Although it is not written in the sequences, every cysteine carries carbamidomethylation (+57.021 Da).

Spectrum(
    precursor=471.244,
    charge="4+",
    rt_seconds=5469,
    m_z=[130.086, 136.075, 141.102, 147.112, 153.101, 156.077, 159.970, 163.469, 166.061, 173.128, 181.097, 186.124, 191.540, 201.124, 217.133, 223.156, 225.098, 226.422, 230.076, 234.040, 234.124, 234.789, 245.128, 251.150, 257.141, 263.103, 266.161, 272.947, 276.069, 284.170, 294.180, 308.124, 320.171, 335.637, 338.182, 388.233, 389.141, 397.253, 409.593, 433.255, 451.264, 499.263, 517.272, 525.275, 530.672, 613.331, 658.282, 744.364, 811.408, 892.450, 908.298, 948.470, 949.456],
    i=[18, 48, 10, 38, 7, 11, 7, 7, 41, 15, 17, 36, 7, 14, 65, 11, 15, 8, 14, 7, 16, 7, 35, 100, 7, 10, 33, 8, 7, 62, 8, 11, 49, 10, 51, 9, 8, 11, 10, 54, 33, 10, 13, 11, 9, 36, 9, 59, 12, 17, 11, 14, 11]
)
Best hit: IHSIIDNTPFMSEIHK, 99%
Theoretical neutral mass: 1880.9455 Da
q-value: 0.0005
Source protein: Serine/threonine-protein kinase CtkA (ctkA, Q9ZKJ5)
Protein positions: 253-268
Protein's organism: Helicobacter pylori
Order taken from the database: I1-H2, I5-F10, S12-E13
Peak identities: {"y1": 147.112, "y2": 284.170, "y3": 397.253, "y5": 613.331, "y6": 744.364, "b2": 251.150, "b3": 338.182, "b4": 451.264, "y1-NH3": 130.086, "y2-H2O": 266.161, "b3-H2O": 320.171, "b4-H2O": 433.255, "b4-H2O++": 217.133, "a2": 223.156, "internal-SI-CO": 173.128, "internal-SI": 201.124, "internal-HS": 225.098, "internal-DN": 230.076, "internal-PF": 245.128}

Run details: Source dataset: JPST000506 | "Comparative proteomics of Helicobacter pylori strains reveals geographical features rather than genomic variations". The digestion used trypsin.